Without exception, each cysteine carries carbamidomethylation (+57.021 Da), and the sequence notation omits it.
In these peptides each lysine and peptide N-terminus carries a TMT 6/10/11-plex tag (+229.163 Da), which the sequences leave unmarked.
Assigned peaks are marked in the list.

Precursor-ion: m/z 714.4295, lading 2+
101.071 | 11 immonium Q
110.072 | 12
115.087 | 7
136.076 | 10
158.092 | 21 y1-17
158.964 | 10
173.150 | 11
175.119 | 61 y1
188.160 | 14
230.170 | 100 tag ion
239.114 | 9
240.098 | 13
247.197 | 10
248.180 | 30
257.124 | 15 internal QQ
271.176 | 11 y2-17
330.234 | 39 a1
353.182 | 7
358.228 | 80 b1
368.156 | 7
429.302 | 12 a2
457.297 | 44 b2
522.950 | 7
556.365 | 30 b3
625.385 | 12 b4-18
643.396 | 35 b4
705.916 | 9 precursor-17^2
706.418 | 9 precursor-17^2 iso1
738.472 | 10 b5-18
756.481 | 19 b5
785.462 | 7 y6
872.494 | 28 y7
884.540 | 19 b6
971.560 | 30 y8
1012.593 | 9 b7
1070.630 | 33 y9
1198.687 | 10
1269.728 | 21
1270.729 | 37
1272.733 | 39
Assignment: QVVSLQQQLR
Posterior probability: 0.99
Other possibilities: none found
Mods: only the fixed ones
Molecular formula: C59[13C]4H111N18[15N]O18
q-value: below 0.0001
Protein: Kinesin-like protein KIF20B (Kif20b, Q80WE4)
Precursor neutral mass: 1426.844 Da
Order not shown by the fragments: Q8-L9

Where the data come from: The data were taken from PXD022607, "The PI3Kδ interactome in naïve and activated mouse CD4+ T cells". Origin (species): Mus musculus. Experimental condition: material: CD4+ T cell blasts; extract: streptavidin affinity purification; mixed: p110δ-AviTag vs control pull-down, unstimulated vs TCR-stimulated. Protease for the digest: trypsin. Tandem mass spectra were obtained on Q Exactive Plus by means of HCD fragmentation.